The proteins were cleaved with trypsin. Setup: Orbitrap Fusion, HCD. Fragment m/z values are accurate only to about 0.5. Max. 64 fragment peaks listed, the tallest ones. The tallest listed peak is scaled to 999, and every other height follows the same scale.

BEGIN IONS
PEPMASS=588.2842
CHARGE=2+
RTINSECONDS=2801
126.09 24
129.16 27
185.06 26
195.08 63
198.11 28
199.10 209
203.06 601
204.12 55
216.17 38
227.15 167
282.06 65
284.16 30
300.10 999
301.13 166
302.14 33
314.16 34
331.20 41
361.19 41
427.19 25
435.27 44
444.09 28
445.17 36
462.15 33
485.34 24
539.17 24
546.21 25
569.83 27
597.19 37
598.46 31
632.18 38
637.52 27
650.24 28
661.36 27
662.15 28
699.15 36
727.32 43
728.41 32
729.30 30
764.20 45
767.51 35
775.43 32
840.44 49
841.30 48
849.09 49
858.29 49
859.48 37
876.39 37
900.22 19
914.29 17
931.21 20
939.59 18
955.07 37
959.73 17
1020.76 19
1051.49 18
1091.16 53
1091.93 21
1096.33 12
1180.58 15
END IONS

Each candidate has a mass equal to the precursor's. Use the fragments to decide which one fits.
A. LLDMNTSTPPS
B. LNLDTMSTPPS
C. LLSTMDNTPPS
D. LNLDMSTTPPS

The answer is C, LLSTMDNTPPS.

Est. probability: 98%
Marked peaks: y2 203.06 | y3 300.10 | b2 227.15 | b3 314.16 | b5 546.21 | b6 661.36 | b7 775.43 | b8 876.39 | y2-H2O 185.06 | y3-H2O 282.06 | b8-H2O 858.29 | a2 199.10